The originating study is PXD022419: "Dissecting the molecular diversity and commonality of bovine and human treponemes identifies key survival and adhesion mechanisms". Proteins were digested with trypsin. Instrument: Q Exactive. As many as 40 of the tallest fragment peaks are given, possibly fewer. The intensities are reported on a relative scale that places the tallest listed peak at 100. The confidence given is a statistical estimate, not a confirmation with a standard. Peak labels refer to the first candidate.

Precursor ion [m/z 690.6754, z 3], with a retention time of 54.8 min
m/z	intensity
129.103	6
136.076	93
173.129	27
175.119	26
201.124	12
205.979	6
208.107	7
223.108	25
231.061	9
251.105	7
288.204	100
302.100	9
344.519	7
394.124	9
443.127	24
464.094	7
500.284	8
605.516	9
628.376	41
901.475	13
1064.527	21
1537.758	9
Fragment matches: [(175.119, "y1 +R"), (288.204, "y2 +I"), (500.284, "y4 +PD"), (628.376, "y5 +K"), (901.475, "y8 +GTD"), (201.124, "b2 +IS"), (173.129, "a2"), (223.108, "internal SY-CO"), (231.061, "internal DD"), (251.105, "internal SY"), (302.100, "internal DDA"), (394.124, "internal YDD"), (136.076, "imm(Y)")]
Likeliest peptide: ISYDDAIDLYGTDKPDIR
Match confidence: high
Molecular formula: C91H140N22O33
Error: +4.4 ppm
Explained intensity: 80%
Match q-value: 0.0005
Protein: Aspartate--tRNA(Asp/Asn) ligase (aspS, A0AA87TEY6)
Order not shown by the fragments: I1-S2, Y3-Y10, G11-D13, P15-D16